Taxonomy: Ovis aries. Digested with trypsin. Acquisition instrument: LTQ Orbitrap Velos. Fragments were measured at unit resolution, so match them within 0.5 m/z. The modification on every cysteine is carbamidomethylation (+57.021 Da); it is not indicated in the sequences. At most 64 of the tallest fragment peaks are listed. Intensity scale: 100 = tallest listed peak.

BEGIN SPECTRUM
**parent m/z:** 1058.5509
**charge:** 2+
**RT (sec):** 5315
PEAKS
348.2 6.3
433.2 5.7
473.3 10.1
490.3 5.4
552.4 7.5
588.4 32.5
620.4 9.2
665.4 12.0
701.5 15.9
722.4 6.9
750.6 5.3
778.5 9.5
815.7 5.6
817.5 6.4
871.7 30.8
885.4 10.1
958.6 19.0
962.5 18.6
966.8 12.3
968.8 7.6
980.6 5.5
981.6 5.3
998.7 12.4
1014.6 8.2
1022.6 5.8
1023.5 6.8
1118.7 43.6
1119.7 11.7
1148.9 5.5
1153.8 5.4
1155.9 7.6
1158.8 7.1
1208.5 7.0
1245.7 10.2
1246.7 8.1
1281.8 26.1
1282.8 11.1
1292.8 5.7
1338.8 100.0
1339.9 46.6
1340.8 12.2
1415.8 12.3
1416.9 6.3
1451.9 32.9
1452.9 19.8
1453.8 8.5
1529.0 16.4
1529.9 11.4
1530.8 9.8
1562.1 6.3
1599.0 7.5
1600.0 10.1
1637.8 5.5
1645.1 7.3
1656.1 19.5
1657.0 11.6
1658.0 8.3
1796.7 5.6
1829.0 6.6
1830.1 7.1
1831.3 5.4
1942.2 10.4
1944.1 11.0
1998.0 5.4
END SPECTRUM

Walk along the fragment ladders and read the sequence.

The precursor at m/z 1058.5509 with charge 2+ has a neutral mass of 2115.087 Da.

In the y series, reading runs from the C-terminus and begins at water plus a proton (19.018):
y ion 473.3: +454.3 = a stretch of undetermined residues
y ion 588.4: +115.1 = D
y ion 701.5: +113.1 = L/I
y ion 871.7: +170.2 = a gap that could be A + V, or G + L/I
y ion 958.6: +86.9 = S
y ion 1118.7: +160.1 = C(+57.02)
y ion 1281.8: +163.1 = Y
y ion 1338.8: +57.0 = G
y ion 1451.9: +113.1 = L/I
y ion 1599.0: +147.1 = F
y ion 1656.1: +57.1 = G
End of the y ladder to MH+: 460.0 = a stretch of undetermined residues

b series, N-terminal end first, starting from the mass of a proton (1.007):
b ion 348.2: +347.2 = a stretch of undetermined residues
b ion 665.4: +317.2 = a gap that could be M + W
b ion 778.5: +113.1 = L/I
b ion 998.7: +220.2 = a gap that could be G + Y
b ion 1158.8: +160.1 = C(+57.02)
b ion 1245.7: +86.9 = S
b ion 1415.8: +170.1 = a gap that could be A + V, or G + L/I
b ion 1529.0: +113.2 = L/I
b ion 1829.0: +300.0 = a gap that could be H + Y, or N + W
b ion 1942.2: +113.2 = L/I
From the last b ion up to MH+ less water: 155.9 = R

Joining the ladders at b 348.2 and y 1656.1: 112.8 = L/I
Joining the ladders at b 1829.0 and y 473.3: 185.2 = a gap that could be A + N, or G + K/Q

Sequence with mass gaps: <347.2>LGFLGYCS<170.1>LD<185.2>LR. Read L as L or I.

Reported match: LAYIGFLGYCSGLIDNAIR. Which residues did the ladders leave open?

Gap 347.2 -> LAY (347.185)
Gap 170.1 -> GL (170.106)
Gap 185.2 -> NA (185.080)
Calculated mass 2115.082 Da; observed 2115.087 Da.

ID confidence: almost certain, 99%
Annotation: b3 (348.2); y4 (473.3); a5 (490.3); y5 (588.4); b6 (665.4); y6 (701.5); a7 (750.6); b7 (778.5); b8-H2O (817.5); y8 (871.7); y16++ (885.4); y9 (958.6); y17++ (966.8); b9-H2O (980.6); b9 (998.7); y10 (1118.7); y10 isotope (1119.7); b10 (1158.8); b11 (1245.7); b11 isotope (1246.7); y11 (1281.8); y11 isotope (1282.8); y12 (1338.8); y12 isotope (1339.9); b13 (1415.8); b13 isotope (1416.9); y13 (1451.9); y13 isotope (1452.9); b14 (1529.0); b14 isotope (1529.9); y14 (1599.0); y15-H2O (1637.8); y15 (1656.1); y15 isotope (1657.0); b17 (1829.0); b17 isotope (1830.1); b18 (1942.2)